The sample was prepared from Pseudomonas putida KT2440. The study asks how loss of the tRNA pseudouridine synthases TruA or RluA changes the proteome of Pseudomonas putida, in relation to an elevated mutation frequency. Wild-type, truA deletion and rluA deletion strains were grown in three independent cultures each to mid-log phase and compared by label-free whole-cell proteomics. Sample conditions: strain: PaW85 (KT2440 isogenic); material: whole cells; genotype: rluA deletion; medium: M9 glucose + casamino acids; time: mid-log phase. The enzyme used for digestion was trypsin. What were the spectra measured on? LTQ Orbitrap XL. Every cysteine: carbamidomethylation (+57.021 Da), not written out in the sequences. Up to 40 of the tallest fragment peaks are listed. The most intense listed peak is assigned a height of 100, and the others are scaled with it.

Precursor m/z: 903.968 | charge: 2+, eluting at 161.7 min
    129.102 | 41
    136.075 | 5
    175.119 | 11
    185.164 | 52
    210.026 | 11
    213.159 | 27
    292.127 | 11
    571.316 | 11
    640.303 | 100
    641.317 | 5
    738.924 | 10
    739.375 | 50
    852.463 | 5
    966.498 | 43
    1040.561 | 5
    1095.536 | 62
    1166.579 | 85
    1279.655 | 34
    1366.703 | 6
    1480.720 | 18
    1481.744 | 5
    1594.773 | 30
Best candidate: VINGGSLAENLVGSSAYR
Probability: 0.99
Chemical formula: C77H127N23O27
Intensity explained: 84%
Fragment assignments:
136.075	Y immonium
175.119	y1
185.164	a2
213.159	b2
640.303	y6
739.375	y7
852.463	y8
966.498	y9
1095.536	y10
1166.579	y11
1279.655	y12
1366.703	y13
1480.720	y15
1594.773	y16